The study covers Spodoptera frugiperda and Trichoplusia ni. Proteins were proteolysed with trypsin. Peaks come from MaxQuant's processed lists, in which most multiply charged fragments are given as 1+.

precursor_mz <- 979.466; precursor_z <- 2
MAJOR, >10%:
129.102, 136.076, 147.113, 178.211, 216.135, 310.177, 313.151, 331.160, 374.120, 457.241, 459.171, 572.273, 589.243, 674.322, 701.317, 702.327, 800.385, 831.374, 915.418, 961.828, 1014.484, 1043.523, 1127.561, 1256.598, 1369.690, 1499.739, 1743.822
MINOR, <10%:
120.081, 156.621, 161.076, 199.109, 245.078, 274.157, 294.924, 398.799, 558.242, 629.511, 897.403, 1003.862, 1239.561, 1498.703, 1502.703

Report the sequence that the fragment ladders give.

Precursor record: m/z 979.466 | charge 2+ | neutral mass 1956.917 Da.

y ladder as read from the C-terminus, with water plus a proton (19.018) as the base:
y1 147.113: +128.095 = K
y2 310.177: +163.064 = Y
y3 457.241: +147.064 = F
y4 572.273: +115.032 = D
y5 701.317: +129.044 = E
y6 800.385: +99.068 = V
y7 915.418: +115.033 = D
y8 1014.484: +99.066 = V
y9 1127.561: +113.077 = L/I
y10 1256.598: +129.037 = E
y11 1369.690: +113.092 = L/I
From the last y ion to the whole peptide (MH+): 588.23 = an open gap

Beginning at a proton (1.007), read the b ions from the N-terminus:
b2 216.135: +215.128 = a gap (could be K + S, in either order)
b3 331.160: +115.025 = D
b5 589.243: +258.083 = perhaps E + E
b6 702.327: +113.084 = L/I
b7 831.374: +129.047 = E
b9 1043.523: +212.149 = a gap (could be L/I + V, in either order)

Sequence with mass gaps: <gap 215.128>D<gap 258.083>LELVDVEDFYK. I and L are not distinguished.

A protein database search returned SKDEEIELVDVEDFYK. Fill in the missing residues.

215.128 Da is SK, whose residues add up to 215.127.
258.083 Da is EE, whose residues add up to 258.085.
Total: 1956.920 Da calculated, 1956.917 Da from the precursor.

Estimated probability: 0.99
Explained peaks: {"y10": 1256.598, "y7": 915.418, "y1-H2O": 129.102, "y9": 1127.561, "y11": 1369.690, "y6": 800.385, "y8": 1014.484, "b6": 702.327, "y2": 310.177, "b2": 216.135, "y3": 457.241, "b7": 831.374, "b3": 331.160, "int(DEE)": 374.120, "y5": 701.317, "b5": 589.243, "y1": 147.113, "y4": 572.273, "Y immonium": 136.076, "int(DVED)": 459.171, "b3-H2O": 313.151, "b9": 1043.523, "y12": 1498.703, "int(DE)": 245.078, "F immonium": 120.081, "y7-H2O": 897.403, "y10-NH3": 1239.561, "b2-NH3": 199.109}